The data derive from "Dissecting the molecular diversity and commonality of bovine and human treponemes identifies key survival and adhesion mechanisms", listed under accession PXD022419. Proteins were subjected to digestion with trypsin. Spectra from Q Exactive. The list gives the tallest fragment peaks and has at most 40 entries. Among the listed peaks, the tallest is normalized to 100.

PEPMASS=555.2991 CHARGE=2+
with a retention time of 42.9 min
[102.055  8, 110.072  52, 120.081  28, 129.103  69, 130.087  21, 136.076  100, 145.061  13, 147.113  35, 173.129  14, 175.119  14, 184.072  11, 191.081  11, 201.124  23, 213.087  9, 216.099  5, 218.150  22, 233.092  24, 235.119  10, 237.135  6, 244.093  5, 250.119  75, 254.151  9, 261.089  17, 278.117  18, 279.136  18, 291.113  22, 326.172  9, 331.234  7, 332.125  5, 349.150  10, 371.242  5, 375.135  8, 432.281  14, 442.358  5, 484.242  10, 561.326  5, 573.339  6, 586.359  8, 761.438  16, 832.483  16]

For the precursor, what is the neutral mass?
It is 1108.584 Da, since (m/z − 1.00728) × 2 gives that value.

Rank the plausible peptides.
NYASLETLAK (99%)

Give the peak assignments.
y1: 147.11
y2: 218.15
y3: 331.23
y4: 432.28
y5: 561.33
y7: 761.44
y8: 832.48
b2: 278.12
b3: 349.15
y1-H2O: 129.10
y1-NH3: 130.09
y2-NH3: 201.12
b2-NH3: 261.09
b3-NH3: 332.13
a2: 250.12
Imm-E: 102.06
Imm-Y: 136.08